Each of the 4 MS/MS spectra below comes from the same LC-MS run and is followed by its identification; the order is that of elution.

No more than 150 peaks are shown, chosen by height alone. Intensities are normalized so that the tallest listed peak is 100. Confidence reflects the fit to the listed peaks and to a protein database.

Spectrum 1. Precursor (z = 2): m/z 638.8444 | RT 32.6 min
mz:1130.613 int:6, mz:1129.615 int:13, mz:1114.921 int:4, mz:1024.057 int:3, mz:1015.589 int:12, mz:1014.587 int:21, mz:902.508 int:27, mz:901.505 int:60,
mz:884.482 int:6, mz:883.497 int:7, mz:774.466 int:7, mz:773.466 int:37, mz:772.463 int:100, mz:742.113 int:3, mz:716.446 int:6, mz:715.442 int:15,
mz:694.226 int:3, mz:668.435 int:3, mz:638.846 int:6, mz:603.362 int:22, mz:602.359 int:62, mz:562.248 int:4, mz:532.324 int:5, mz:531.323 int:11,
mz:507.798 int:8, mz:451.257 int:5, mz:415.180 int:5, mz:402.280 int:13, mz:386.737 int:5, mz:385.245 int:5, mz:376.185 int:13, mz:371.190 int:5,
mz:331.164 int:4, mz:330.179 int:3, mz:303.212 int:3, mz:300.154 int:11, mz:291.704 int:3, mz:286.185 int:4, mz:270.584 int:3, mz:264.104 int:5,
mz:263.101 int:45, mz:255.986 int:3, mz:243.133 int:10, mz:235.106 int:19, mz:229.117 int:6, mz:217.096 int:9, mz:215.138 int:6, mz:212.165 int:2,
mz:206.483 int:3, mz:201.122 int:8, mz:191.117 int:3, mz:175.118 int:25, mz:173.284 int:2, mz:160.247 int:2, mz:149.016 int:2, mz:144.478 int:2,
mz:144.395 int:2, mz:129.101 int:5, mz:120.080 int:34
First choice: FDLEGIAEVKR (0.99)
Fragment matches:
- 120.080: immonium F
- 175.118: y1
- 201.122: int(DL-CO)
- 215.138: int(LE-CO)
- 229.117: int(DL)
- 235.106: a2
- 243.133: int(LE)
- 263.101: b2
- 264.104: b2 iso1
- 286.185: y2-NH3
- 300.154: int(LEG)
- 303.212: y2
- 371.190: int(EGIA)
- 376.185: b3
- 386.737: y7++
- 402.280: y3
- 415.180: int(DLEG)
- 451.257: y8++
- 507.798: y9++
- 531.323: y4
- 532.324: y4 iso1
- 562.248: b5
- 602.359: y5
- 603.362: y5 iso1
- 638.846: precursor++
- 715.442: y6
- 716.446: y6 iso1
- 772.463: y7
- 773.466: y7 iso1
- 774.466: y7 iso2
- 883.497: y8-H2O
- 884.482: y8-NH3
- 901.505: y8
- 902.508: y8 iso1
- 1014.587: y9
- 1015.589: y9 iso1
- 1129.615: y10
- 1130.613: y10 iso1

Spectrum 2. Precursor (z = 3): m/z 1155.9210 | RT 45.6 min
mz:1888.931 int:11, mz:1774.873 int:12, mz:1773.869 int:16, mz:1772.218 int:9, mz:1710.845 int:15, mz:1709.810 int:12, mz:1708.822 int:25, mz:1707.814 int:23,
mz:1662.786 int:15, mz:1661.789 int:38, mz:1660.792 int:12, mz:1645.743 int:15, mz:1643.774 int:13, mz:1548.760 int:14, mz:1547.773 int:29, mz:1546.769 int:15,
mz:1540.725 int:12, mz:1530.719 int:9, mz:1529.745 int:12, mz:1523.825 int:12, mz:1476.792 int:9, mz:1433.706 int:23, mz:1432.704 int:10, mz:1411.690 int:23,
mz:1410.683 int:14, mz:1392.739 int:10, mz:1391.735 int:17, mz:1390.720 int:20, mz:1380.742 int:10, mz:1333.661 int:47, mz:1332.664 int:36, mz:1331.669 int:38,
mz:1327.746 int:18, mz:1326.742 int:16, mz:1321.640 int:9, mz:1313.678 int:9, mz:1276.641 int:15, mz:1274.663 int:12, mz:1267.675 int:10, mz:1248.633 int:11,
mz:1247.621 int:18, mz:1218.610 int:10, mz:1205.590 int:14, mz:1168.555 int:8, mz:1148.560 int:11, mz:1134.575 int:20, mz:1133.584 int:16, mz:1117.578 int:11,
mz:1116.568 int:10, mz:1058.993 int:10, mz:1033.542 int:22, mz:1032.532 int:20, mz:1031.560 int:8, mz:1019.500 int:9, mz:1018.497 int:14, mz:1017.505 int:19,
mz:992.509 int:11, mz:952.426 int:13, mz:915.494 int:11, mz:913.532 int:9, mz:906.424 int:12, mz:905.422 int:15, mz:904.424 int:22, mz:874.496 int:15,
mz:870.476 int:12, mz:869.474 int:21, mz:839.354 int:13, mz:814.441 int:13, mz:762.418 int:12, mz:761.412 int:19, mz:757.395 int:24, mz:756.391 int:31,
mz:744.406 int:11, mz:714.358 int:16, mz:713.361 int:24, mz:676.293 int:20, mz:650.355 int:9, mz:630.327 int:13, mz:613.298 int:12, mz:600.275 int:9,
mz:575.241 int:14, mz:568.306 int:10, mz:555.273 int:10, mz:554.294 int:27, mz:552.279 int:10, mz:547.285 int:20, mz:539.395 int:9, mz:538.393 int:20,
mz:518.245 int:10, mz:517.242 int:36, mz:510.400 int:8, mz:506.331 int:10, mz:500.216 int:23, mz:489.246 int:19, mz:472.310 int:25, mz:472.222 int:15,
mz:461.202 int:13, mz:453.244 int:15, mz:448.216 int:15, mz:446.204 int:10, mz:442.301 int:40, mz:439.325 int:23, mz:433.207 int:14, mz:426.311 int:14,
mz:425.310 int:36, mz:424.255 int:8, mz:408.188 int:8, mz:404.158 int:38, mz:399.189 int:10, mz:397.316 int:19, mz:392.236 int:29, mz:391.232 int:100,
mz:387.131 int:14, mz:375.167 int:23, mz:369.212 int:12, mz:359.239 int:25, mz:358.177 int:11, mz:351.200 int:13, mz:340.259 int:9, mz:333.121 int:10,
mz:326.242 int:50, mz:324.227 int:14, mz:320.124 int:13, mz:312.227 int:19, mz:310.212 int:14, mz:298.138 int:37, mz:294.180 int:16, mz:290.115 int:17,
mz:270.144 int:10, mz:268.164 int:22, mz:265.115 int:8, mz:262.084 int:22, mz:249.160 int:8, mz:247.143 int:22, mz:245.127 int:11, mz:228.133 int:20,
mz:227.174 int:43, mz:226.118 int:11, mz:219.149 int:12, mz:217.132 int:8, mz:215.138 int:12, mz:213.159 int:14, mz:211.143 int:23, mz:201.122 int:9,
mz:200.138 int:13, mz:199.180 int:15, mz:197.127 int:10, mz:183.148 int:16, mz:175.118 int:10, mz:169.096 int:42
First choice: AAM[Oxidation]NILTIFGDKVPAVTPAEYNTYITTYPFK (0.99)
Fragment matches:
- 226.118: b3-CH4SO
- 268.164: int(VPA)
- 270.144: int(TPA)
- 290.115: b3
- 294.180: y2
- 298.138: int(PAE)
- 320.124: int(FGD)
- 333.121: int(AM[Oxidation]N)
- 369.212: int(PAVT)
- 375.167: int(M[Oxidation]NI)
- 387.131: b4-NH3
- 391.232: y3
- 392.236: y3 iso1
- 399.189: int(TPAE)
- 404.158: b4
- 408.188: int(YPF)
- 433.207: int(IFGD)
- 446.204: int(AM[Oxidation]NI)
- 448.216: int(FGDK)
- 453.244: b5-CH4SO
- 461.202: int(PAEY)
- 489.246: a5
- 500.216: b5-NH3
- 517.242: b5
- 518.245: b5 iso1
- 554.294: y4
- 575.241: int(PAEYN)
- 613.298: b6-NH3
- 630.327: b6
- 676.293: int(PAEYNT)
- 713.361: b7-H2O
- 714.358: b7-H2O iso1
- 744.406: b14++
- 756.391: y6
- 757.395: y6 iso1
- 869.474: y7
- 870.476: y7 iso1
- 1032.532: y8
- 1033.542: y8 iso1
- 1116.568: y9-NH3
- 1117.578: y9-NH3 iso1
- 1133.584: y9
- 1247.621: y10
- 1248.633: y10 iso1
- 1326.742: b13-CH4SO
- 1327.746: b13-CH4SO iso1
- 1390.720: b13
- 1391.735: b13 iso1
- 1392.739: b13 iso2
- 1410.683: y11
- 1411.690: y11 iso1
- 1529.745: b28-NH3++
- 1707.814: y14
- 1708.822: y14 iso1
Further peaks fit a co-eluting peptide: ILVVLLNNTGGTVLGEMNNAIR (2+, m/z 1156.14): y1 175.118, b2 227.174, b3 326.242, y3 359.239, b4 425.310, b5 538.393, y8 904.424, y9 1017.505, y13 1331.669, y16 1660.792

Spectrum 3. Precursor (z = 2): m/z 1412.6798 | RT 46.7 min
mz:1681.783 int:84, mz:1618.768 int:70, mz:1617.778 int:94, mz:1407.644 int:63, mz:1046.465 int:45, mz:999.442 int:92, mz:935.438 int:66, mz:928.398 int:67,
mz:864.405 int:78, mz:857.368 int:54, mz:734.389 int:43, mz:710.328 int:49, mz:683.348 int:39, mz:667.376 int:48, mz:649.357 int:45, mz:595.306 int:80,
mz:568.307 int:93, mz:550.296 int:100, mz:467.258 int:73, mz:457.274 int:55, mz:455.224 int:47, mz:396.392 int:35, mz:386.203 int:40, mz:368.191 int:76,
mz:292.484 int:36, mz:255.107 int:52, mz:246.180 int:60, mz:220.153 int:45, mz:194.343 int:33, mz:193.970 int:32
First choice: GAGSIVTVTEIDPIC[Carbamidomethyl]ALQAAM[Oxidation]DGYEVK (0.90)
Fragment matches:
- 246.180: y2
- 255.107: b4-H2O
- 368.191: b5-H2O
- 386.203: b5
- 467.258: b6-H2O
- 568.307: b7-H2O
- 595.306: y5
- 667.376: b8-H2O
- 683.348: int(PIC[Carbamidomethyl]ALQ)
- 710.328: y6
- 857.368: y7
- 864.405: y8-CH4SO
- 928.398: y8
- 935.438: y9-CH4SO
- 999.442: y9
- 1407.644: y13-CH4SO
- 1617.778: y15-CH4SO
- 1618.768: y15-CH4SO iso1
- 1681.783: y15

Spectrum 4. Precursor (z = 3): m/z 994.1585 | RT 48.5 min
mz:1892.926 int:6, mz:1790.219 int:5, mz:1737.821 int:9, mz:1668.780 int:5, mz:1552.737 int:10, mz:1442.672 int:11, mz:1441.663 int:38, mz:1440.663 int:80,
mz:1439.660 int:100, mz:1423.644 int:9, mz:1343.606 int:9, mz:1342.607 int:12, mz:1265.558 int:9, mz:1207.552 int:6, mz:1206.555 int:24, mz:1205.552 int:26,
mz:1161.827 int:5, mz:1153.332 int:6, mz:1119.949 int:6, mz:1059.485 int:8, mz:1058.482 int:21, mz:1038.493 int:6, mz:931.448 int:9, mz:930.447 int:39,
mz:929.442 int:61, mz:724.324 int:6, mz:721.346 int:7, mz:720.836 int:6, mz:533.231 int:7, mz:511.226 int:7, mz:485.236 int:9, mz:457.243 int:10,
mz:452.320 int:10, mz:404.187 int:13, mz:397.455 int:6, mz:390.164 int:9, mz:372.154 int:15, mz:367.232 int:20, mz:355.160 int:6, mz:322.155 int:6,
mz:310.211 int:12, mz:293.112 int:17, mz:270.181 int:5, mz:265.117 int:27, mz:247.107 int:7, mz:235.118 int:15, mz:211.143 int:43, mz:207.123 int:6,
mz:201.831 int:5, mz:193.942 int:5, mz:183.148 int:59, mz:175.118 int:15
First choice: EYPIVGILDSGVANIPHFEPWLENDR (0.90)
Fragment matches:
- 175.118: y1
- 183.148: int(PI-CO)
- 207.123: int(PH-CO)
- 211.143: int(PI)
- 235.118: int(PH)
- 265.117: a2
- 270.181: int(IVG)
- 293.112: b2
- 310.211: int(PIV)
- 367.232: int(PIVG)
- 372.154: b3-H2O
- 390.164: b3
- 404.187: y3
- 485.236: b4-H2O
- 511.226: int(PHFE)
- 533.231: y4
- 929.442: y7
- 930.447: y7 iso1
- 931.448: y7 iso2
- 1058.482: y8
- 1059.485: y8 iso1
- 1205.552: y9
- 1206.555: y9 iso1
- 1207.552: y9 iso2
- 1342.607: y10
- 1343.606: y10 iso1
- 1439.660: y11
- 1440.663: y11 iso1
- 1441.663: y11 iso2
- 1442.672: y11 iso3
- 1552.737: y12
- 1737.821: y14

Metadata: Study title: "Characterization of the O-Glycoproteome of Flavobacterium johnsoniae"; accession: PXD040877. Organism(s): Flavobacterium johnsoniae UW101. Experimental condition: strain: UW101; material: soluble fraction; extract: SDS-PAGE gel bands, trypsin digest. Proteolytic enzyme: trypsin. Data were collected on Orbitrap Fusion Lumos.